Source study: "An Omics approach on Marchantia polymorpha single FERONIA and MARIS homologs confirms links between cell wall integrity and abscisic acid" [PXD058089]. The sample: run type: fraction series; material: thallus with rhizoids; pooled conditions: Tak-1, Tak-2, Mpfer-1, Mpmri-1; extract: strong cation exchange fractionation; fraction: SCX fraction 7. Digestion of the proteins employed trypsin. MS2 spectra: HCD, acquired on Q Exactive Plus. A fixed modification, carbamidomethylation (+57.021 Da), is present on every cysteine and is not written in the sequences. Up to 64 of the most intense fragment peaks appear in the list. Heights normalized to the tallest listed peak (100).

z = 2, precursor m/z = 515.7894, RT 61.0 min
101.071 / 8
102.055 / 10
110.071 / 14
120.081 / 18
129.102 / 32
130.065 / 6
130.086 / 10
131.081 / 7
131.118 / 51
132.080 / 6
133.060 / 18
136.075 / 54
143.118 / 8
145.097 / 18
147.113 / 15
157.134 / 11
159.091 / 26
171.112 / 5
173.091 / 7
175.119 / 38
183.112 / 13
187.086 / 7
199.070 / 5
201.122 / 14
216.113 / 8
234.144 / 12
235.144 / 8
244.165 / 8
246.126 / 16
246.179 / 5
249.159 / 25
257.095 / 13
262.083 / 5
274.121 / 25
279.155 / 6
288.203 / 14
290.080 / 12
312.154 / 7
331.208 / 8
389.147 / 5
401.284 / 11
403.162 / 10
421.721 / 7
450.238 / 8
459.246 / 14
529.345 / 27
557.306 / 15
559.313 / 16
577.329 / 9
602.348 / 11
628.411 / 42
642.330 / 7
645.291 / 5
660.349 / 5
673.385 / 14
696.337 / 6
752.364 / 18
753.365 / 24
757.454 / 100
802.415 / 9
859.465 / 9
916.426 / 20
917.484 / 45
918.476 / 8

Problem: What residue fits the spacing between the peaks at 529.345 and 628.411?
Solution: With a residue mass of 99.068, valine (V) matches the gap of 99.066.

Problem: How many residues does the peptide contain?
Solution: Residues: 8.

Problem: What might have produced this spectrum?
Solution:
  LCEVQLIR (almost certain)

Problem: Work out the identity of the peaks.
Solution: imm. Q 101.071, imm. E 102.055, y1 175.119, a2 246.126, b2 274.121, y2 288.203, CEV internal 389.147, y3 401.284, b3 403.162, y7-18^2+ 450.238, y7^2+ 459.246, y4 529.345, y5 628.411, y6 757.454, y7 917.484

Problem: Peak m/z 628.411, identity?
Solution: The peak at m/z 628.411 comes from y5, that is, the last 5 residues (VQLIR), charge 1+.